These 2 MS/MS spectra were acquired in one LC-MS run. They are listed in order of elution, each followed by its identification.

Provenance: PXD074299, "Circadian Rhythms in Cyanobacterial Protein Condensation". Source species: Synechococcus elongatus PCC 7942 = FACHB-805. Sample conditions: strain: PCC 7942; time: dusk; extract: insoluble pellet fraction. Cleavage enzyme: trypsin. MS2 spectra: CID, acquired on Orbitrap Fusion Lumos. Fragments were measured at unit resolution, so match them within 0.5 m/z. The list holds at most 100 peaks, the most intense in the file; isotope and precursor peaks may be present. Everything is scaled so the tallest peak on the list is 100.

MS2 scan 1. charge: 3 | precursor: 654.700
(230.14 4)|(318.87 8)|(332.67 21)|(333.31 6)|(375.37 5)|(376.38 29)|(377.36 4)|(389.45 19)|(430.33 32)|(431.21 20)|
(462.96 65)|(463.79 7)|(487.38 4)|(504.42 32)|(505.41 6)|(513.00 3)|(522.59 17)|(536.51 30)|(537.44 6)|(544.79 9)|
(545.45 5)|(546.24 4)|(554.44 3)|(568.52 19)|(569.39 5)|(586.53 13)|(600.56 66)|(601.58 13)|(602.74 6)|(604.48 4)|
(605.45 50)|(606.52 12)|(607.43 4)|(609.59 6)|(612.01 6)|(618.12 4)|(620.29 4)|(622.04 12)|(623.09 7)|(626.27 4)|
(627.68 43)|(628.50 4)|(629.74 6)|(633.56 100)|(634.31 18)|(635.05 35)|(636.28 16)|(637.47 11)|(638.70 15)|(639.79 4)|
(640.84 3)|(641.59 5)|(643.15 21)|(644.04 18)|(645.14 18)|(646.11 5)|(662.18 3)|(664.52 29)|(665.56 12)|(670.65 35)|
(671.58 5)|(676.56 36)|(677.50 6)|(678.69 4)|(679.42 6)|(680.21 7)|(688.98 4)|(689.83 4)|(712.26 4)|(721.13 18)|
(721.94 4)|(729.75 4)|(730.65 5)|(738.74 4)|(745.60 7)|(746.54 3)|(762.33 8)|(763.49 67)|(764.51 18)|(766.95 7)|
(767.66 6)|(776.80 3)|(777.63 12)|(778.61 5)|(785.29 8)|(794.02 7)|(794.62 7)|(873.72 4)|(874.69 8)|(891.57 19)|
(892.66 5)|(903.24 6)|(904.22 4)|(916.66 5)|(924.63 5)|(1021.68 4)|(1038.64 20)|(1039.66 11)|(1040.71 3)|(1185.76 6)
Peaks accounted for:
| m/z | ion |
|---|---|
| 376.38 | y1+ +K(tmt) |
| 504.42 | y2+ +Q |
| 605.45 | y3+ +T |
| 676.56 | y4+ +A |
| 763.49 | y5+ +S |
| 891.57 | y6+ +Q |
| 1038.64 | y7+ +F |
| 1185.76 | y8+ +M(ox) |
| 766.95 | y11++ +PHL |
| 544.79 | y12+++ +V |
| 430.33 | b2+ +(tmt)-TV |
| 664.52 | b4+ +PH |
| 332.67 | b4++ |
| 777.63 | b5+ +L |
| 389.45 | b5++ |
| 924.63 | b6+ +M(ox) |
| 462.96 | b6++ |
| 536.51 | b7++ +F |
| 600.56 | b8++ +Q |
| 679.42 | b10++ +SA |
| 794.02 | b12++ +TQ |
| 487.38 | y2-NH3+ |
| 635.05 | b9-H2O++ |
| 670.65 | b10-H2O++ |
| 721.13 | b11-H2O++ |
| 377.36 | y1+ M+1 |
| 505.41 | y2+ M+1 |
| 606.52 | y3+ M+1 |
| 665.56 | b4+ M+1 |
| 677.50 | y4+ M+1 |
| 764.51 | y5+ M+1 |
| 778.61 | b5+ M+1 |
| 892.66 | y6+ M+1 |
| 1039.66 | y7+ M+1 |
Putative IDs:
* (tmt)-TVPHLM(ox)FQSATQK(tmt), probability 0.99
Calculated monoisotopic mass: 1961.0810 Da; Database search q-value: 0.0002; Precursor neutral mass: 1961.078 Da

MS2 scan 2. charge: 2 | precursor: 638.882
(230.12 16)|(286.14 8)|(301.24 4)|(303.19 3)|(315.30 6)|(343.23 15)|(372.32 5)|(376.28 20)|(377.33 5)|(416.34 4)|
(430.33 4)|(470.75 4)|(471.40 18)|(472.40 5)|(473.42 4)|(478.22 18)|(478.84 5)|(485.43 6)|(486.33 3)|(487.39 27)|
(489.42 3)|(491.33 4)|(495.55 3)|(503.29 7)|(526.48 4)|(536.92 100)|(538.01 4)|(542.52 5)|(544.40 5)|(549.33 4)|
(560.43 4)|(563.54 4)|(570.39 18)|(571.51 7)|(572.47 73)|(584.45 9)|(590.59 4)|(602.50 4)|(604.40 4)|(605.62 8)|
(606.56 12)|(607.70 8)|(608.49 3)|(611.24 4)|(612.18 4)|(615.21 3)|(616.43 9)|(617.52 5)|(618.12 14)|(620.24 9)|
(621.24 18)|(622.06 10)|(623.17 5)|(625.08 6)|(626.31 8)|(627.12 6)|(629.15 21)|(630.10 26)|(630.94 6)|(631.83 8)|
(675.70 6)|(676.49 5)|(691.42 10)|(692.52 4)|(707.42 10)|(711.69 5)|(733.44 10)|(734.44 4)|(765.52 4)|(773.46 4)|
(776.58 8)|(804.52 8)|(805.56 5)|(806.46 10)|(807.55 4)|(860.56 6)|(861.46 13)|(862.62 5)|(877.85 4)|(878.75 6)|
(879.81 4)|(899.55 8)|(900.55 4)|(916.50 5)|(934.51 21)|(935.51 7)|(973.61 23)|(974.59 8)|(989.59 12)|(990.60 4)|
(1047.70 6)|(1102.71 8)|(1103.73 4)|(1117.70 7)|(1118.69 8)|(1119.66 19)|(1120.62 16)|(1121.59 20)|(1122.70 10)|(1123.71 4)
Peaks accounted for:
| m/z | ion |
|---|---|
| 416.34 | y3+ +QLR |
| 544.40 | y4+ +Q |
| 707.42 | y5+ +Y |
| 806.46 | y6+ +V |
| 934.51 | y7+ +Q |
| 343.23 | b1+ +(tmt)-L |
| 471.40 | b2+ +Q |
| 570.39 | b3+ +V |
| 733.44 | b4+ +Y |
| 861.46 | b5+ +Q |
| 989.59 | b6+ +Q |
| 1102.71 | b7+ +L |
| 916.50 | y7-H2O+ |
| 315.30 | a1+ |
| 630.10 | prec-H2O++ |
| 472.40 | b2+ M+1 |
| 571.51 | b3+ M+1 |
| 734.44 | b4+ M+1 |
| 807.55 | y6+ M+1 |
| 862.62 | b5+ M+1 |
| 935.51 | y7+ M+1 |
| 990.60 | b6+ M+1 |
| 1103.73 | b7+ M+1 |
Putative IDs:
* (tmt)-LQVYQQLR, probability 0.90
Calculated monoisotopic mass: 1275.7502 Da; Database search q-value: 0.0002; Precursor neutral mass: 1275.749 Da